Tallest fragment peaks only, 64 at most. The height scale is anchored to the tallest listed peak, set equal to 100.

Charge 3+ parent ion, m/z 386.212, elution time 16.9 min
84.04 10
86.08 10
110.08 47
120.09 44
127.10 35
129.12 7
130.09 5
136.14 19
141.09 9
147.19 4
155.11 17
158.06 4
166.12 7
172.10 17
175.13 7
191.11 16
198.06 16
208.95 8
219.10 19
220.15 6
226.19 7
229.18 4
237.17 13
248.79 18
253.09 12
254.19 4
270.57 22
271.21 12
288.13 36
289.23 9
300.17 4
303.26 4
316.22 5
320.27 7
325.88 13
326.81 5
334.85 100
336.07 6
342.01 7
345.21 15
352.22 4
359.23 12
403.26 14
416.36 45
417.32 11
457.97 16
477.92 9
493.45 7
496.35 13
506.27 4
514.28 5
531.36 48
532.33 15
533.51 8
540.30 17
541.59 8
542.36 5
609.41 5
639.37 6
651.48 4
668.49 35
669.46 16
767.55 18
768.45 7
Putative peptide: GNAFVHDLRK
Match probability: 0.99
Other candidates: n/a
Modified residues: none | Molecular formula: C51H81N17O14 | Calculated mass: 1155.6149 Da | Organism: Toxoplasma gondii | Measured neutral mass: 1155.614 Da | Residues the ladder does not order: G1-N2
Interpreted peaks: 147.19 y1; 303.26 y2; 416.36 y3; 531.36 y4; 668.49 y5; 334.85 y5²⁺; 767.55 y6; 457.97 y7²⁺; 493.45 y8²⁺; 172.10 b2; 129.12 y1-H2O; 325.88 y5-H2O²⁺; 155.11 b2-NH3; 226.19 b3-NH3; 86.08 L/I immonium; 110.08 H immonium; 120.09 F immonium; 417.32 y3 M+1; 532.33 y4 M+1; 669.46 y5 M+1; 768.45 y6 M+1

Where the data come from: Sampled organism(s): Toxoplasma gondii. For digestion, trypsin was used. Note that the instrument was Orbitrap Eclipse. Fragment tolerance: 0.5 m/z.